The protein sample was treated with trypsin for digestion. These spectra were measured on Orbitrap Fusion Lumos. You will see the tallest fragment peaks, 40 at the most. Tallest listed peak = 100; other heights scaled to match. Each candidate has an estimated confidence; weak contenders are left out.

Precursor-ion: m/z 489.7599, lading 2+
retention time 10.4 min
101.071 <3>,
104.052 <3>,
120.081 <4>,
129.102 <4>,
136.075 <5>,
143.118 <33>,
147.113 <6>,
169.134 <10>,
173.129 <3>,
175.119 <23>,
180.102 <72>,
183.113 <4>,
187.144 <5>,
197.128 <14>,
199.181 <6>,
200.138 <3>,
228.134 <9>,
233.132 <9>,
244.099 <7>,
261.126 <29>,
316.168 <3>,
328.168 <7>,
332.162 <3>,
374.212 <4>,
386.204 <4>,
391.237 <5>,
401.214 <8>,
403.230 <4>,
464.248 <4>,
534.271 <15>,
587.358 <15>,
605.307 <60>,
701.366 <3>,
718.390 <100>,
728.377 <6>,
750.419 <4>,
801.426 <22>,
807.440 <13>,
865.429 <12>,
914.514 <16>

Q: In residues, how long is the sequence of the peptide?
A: 8 residues in total.

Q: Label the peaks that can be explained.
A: 104.052 -> Imm-M | 175.119 -> y1 | 197.128 -> b2-CH4SO | 233.132 -> a2 | 261.126 -> b2 | 316.168 -> int(IAM) | 332.162 -> int(M[Oxidation]IA) | 374.212 -> b3 | 386.204 -> y3-NH3 | 403.230 -> y3 | 534.271 -> y4 | 605.307 -> y5 | 701.366 -> y6-NH3 | 718.390 -> y6 | 801.426 -> y7-CH4SO | 865.429 -> y7

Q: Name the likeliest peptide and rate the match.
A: IM[Oxidation]IAMLDR
Est. probability: 0.99

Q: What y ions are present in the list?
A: y1, y3, y4, y5, y6 and y7.